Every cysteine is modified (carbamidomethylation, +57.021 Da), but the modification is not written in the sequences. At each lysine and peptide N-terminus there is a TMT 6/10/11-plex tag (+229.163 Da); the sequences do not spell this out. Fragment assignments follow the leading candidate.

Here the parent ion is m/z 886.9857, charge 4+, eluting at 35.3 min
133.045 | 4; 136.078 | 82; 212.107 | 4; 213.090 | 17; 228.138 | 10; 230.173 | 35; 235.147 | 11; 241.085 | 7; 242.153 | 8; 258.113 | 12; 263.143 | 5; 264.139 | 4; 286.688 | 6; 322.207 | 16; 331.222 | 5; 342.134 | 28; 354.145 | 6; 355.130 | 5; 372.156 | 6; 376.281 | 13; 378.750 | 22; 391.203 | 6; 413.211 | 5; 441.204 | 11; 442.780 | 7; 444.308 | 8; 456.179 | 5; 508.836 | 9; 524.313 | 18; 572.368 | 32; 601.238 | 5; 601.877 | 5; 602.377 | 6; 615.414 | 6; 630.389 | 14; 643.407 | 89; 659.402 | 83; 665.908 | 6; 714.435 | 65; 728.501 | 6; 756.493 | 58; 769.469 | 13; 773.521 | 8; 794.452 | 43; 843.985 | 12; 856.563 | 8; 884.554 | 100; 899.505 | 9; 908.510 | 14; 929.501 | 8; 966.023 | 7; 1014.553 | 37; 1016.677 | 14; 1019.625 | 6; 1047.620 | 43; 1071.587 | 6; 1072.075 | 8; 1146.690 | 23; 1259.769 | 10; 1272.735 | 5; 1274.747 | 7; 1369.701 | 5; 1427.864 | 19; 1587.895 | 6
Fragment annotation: b6 = 884.554; b4 = 643.407; y4 = 659.402; immonium Y = 136.078; y9 2+ = 714.435; b5 = 756.493; b7 = 1047.620; y10 2+ = 794.452; y14 2+ = 1014.553; whole tag = 230.173; b3 = 572.368; internal-PDE = 342.134; b8 = 1146.690; y9 = 1427.864; internal-PD = 213.090; y12 2+ = 908.510; y7 2+ = 630.389; y1 = 376.281; internal-PAGWK = 769.469; internal-QE = 258.113; y11 2+ = 843.985; internal-YV-CO = 235.147; internal-PDEV = 441.204; internal-VQ = 228.138; y7 = 1259.769; y5 2+ = 508.836; y12-H2O 2+ = 899.505; internal-LQ = 242.153; a6 = 856.563; b2 = 444.308; y13 2+ = 966.023; b9 = 1274.747; internal-QEN-H2O = 354.145; internal-QEN = 372.156; y10 = 1587.895; internal-QYV = 391.203; a4 = 615.414; a7 = 1019.625; a5 = 728.501; y8 2+ = 665.908; y6 2+ isotope = 602.377; b1 = 331.222; internal-ENPD = 456.179; internal-PDEVC = 601.238; internal-YV = 263.143; y6 2+ = 601.877; internal-NP = 212.107; immonium C(cam) = 133.045
Suggested sequence: TLQALQYVQENPDEVCPAGWKPGEK (99%)
Modifications: only the fixed ones
Monoisotopic mass: 3543.8640 Da
Precursor error: +14.0 ppm
Explained intensity: 87%

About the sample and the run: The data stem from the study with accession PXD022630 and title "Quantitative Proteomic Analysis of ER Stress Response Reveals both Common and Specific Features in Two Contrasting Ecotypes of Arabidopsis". Origin (species): Arabidopsis thaliana. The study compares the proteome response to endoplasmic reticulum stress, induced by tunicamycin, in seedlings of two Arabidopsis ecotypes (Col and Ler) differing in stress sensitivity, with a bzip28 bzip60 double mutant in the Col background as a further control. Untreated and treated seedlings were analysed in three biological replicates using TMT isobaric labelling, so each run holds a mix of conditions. The sample: material: whole seedlings. Protease for the digest: trypsin. These are HCD spectra acquired on Q Exactive.